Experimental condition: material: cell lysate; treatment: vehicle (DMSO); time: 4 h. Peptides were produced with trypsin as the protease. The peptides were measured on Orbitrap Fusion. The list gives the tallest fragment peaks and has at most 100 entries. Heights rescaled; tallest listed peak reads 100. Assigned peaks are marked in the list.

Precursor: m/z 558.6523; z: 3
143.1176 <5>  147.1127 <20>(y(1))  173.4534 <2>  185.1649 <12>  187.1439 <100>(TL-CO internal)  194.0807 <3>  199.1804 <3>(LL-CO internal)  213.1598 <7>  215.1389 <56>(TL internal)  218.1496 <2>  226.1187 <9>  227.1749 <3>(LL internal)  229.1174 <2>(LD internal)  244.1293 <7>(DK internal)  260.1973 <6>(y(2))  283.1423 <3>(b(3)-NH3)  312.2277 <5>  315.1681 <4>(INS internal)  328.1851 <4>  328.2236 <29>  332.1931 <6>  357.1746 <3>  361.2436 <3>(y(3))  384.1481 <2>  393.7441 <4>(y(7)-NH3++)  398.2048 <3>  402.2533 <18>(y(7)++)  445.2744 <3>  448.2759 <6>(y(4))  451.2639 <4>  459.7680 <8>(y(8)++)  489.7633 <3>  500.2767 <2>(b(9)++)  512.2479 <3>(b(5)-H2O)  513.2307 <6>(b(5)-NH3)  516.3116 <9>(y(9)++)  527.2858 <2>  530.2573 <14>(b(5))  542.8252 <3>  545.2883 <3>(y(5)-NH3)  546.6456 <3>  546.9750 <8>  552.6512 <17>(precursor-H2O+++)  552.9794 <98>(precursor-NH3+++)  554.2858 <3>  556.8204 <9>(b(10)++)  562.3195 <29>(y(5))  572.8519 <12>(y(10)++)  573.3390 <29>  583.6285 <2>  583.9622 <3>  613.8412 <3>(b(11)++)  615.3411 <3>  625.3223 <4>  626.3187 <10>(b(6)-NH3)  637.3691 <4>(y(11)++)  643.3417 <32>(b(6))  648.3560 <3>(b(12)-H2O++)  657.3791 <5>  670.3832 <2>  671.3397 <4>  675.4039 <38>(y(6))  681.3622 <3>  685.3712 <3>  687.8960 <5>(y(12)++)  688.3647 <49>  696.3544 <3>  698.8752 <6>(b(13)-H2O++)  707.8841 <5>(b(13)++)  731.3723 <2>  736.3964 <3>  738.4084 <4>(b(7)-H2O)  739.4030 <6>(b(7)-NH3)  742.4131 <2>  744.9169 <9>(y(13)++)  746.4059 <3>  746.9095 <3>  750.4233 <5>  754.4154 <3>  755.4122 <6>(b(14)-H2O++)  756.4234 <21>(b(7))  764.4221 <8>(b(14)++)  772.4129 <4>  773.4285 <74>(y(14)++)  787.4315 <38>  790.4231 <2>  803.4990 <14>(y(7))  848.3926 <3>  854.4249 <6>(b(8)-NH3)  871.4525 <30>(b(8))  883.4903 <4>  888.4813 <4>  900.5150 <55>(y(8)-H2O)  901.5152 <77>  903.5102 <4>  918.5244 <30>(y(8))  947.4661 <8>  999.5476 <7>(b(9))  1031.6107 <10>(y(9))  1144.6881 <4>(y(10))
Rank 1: KGNTELLDKINSTLK (99%)
Modified residues: none; Calculated monoisotopic mass: 1672.9359 Da; Precursor error: -0.5 ppm; Intensity explained: 68%; Bonds covered: 14 of 14; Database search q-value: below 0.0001; From protein: ABC transporter, substrate-binding protein, family 3 (CLOSTASPAR_04848, C0D6F1); Location: 254-268; Protein's organism: [Clostridium] asparagiforme